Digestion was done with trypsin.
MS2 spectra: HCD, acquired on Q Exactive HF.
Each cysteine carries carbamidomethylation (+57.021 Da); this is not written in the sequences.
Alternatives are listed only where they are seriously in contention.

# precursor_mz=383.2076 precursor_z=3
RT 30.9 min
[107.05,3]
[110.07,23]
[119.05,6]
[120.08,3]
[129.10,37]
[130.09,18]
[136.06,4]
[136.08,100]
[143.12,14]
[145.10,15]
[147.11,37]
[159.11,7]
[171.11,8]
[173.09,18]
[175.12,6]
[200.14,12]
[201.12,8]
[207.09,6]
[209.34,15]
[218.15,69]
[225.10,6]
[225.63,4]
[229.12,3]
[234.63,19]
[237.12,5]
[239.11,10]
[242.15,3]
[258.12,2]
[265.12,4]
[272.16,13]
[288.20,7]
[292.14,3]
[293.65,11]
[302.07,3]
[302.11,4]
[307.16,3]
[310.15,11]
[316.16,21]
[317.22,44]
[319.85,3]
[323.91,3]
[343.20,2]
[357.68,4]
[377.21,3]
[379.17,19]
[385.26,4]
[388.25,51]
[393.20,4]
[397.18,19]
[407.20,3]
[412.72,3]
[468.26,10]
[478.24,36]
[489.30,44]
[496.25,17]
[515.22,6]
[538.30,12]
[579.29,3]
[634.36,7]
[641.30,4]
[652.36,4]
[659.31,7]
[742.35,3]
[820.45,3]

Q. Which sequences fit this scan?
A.
1) ATHSVYTAVAK (0.99)

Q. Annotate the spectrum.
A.
136.08  Imm-Y
218.15  y2
388.25  y4
489.30  y5
317.22  y3
147.11  y1
129.10  y1-H2O
478.24  b5-H2O
110.07  Imm-H
397.18  b4
379.17  b4-H2O
130.09  y1-NH3
173.09  b2
496.25  b5
145.10  a2
143.12  internal-AV-CO
272.16  internal-TAV
200.14  y2-H2O
310.15  b3
468.26  a5
239.11  internal-TH
171.11  internal-AV
201.12  y2-NH3
634.36  y6-H2O
159.11  y3 2+
659.31  b6
207.09  internal-HS-H2O
225.10  internal-HS
237.12  internal-YT-CO
641.30  b6-H2O
265.12  internal-YT
652.36  y6
742.35  b7-H2O
407.20  b8-H2O 2+
242.15  internal-AVA
292.14  b3-H2O
820.45  y8-H2O
377.21  precursor-H2O 3+
343.20  internal-TAVA

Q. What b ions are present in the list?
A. b2, b3, b4, b5 and b6.

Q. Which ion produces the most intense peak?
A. For m/z 136.08, the assignment is Imm-Y: the immonium ion of tyrosine.

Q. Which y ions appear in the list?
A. y1, y2, y3, y4, y5 and y6.

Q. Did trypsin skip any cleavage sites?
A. The peptide contains none.